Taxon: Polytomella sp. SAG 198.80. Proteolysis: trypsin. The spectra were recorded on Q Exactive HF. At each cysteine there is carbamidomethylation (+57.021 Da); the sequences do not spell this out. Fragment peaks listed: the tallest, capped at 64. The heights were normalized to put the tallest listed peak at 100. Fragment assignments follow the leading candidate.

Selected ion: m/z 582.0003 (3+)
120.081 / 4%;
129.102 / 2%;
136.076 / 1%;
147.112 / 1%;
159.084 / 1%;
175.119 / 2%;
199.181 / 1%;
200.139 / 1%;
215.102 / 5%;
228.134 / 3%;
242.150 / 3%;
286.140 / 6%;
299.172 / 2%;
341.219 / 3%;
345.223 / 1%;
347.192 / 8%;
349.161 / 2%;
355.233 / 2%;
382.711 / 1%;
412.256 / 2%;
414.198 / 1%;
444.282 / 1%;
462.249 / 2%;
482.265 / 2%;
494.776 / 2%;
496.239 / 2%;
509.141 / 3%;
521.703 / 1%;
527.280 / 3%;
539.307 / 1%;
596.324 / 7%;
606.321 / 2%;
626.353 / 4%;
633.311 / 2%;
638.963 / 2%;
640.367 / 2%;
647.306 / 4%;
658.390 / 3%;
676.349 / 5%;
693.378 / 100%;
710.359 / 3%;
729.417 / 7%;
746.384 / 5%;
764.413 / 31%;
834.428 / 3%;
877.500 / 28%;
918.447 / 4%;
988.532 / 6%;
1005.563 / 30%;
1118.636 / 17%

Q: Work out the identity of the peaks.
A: 175.119 is y1+ | 345.223 is y3+ | 539.307 is y5+ | 596.324 is y6+ | 693.378 is y7+ | 347.192 is y7++ | 764.413 is y8+ | 382.711 is y8++ | 877.500 is y9+ | 1005.563 is y10+ | 1118.636 is y11+ | 215.102 is b2+ | 286.140 is b3+ | 626.353 is b6+ | 676.349 is y7-NH3+ | 988.532 is y10-NH3+ | 494.776 is y10-NH3++ | 496.239 is b5-NH3+ | 200.139 is internal LN-CO | 228.134 is internal LN | 242.150 is internal LQ | 299.172 is internal ALN | 341.219 is internal LNL | 349.161 is internal PGGH | 355.233 is internal LLQ | 412.256 is internal ALNL | 414.198 is internal DALN

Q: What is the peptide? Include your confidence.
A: VDALNLLQLAPGGHLGR, 0.99

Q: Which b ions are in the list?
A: b2, b3 and b6.

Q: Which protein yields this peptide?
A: Large ribosomal subunit protein uL4 C-terminal domain-containing protein (PPAR00522_LOCUS1635, A0A7S0UQD0, Polytomella parva), residues 231 to 247.